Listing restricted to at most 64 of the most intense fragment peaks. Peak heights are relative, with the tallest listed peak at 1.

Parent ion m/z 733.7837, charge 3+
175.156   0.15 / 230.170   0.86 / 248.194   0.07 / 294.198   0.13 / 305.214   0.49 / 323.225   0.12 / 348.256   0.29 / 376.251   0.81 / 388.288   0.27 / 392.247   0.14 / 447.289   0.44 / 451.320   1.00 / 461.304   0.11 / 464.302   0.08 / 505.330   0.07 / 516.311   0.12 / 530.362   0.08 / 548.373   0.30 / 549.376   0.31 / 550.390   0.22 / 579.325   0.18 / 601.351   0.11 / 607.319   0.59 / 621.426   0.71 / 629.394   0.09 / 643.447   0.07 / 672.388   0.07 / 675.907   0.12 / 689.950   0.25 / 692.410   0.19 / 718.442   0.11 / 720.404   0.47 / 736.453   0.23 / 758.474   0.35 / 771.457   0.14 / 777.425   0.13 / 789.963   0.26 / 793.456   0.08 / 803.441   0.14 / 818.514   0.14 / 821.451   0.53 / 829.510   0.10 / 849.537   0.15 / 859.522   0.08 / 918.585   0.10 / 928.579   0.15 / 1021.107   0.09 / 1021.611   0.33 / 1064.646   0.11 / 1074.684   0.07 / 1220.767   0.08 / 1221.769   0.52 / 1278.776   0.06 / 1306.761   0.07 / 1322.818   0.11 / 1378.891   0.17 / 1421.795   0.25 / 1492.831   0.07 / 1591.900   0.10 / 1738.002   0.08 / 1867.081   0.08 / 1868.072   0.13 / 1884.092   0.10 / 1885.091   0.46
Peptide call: (tmtpro)-AAC(cam)LTPK(tmtpro)LDAVK(tmtpro)
Posterior probability: 0.99
Lower-ranked matches: none
Share of listed intensity explained: 56%; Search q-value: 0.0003; Protein: Albumin (Alb, P02770); Protein positions: 199-210; Order taken from the database: P6-K7
Ions assigned:
305.214 → cleaved tag
348.256 → a1
376.251 → b1
447.289 → b2
451.320 → y1
530.362 → int(PK(tmtpro))
550.390 → y2
579.325 → a3
607.319 → b3
621.426 → y3
643.447 → int(PK(tmtpro)L)
675.907 → b7++
689.950 → y7++
692.410 → a4
718.442 → y4-H2O
720.404 → b4
736.453 → y4
758.474 → int(PK(tmtpro)LD)
789.963 → b9++
793.456 → a5
803.441 → b5-H2O
821.451 → b5
829.510 → int(PK(tmtpro)LDA)
849.537 → y5
928.579 → int(PK(tmtpro)LDAV)
1378.891 → y7

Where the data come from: The sample derives from Rattus norvegicus. The proteins underwent trypsin digestion. The fragmentation method was HCD, and the measurements were made on Orbitrap Fusion.